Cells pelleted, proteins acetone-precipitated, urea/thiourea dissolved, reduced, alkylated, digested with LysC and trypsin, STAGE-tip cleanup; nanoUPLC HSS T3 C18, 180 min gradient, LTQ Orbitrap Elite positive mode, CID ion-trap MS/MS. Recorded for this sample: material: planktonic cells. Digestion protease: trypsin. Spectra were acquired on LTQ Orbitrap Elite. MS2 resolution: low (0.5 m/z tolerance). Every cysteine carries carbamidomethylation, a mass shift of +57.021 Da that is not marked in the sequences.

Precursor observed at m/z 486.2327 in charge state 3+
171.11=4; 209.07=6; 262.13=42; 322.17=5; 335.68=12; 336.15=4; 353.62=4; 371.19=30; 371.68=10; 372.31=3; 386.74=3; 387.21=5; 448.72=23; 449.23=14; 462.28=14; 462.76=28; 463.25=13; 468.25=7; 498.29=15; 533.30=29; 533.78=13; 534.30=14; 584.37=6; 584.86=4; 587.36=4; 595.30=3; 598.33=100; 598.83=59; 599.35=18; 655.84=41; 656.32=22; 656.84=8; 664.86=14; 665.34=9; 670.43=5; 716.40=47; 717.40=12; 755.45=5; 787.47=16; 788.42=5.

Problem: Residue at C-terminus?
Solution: The residue is lysine (K).

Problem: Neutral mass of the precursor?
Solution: Using (m/z − 1.00728) × 3, the mass is 1455.676 Da.

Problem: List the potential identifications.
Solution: MVREAEAHAAEDK
P(correct): 0.99

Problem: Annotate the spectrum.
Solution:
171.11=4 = none; 209.07=6 = none; 262.13=42 = y2; 322.17=5 = none; 335.68=12 = y6++; 336.15=4 = none; 353.62=4 = none; 371.19=30 = y7++; 371.68=10 = none; 372.31=3 = none; 386.74=3 = none; 387.21=5 = b3; 448.72=23 = none; 449.23=14 = none; 462.28=14 = y4; 462.76=28 = none; 463.25=13 = none; 468.25=7 = none; 498.29=15 = b9++ or b4-H2O; 533.30=29 = y5; 533.78=13 = b10++; 534.30=14 = none; 584.37=6 = none; 584.86=4 = none; 587.36=4 = b5; 595.30=3 = none; 598.33=100 = b11++; 598.83=59 = none; 599.35=18 = none; 655.84=41 = b12++; 656.32=22 = none; 656.84=8 = none; 664.86=14 = none; 665.34=9 = none; 670.43=5 = y6; 716.40=47 = b6; 717.40=12 = b6 13C; 755.45=5 = none; 787.47=16 = b7; 788.42=5 = b7 13C.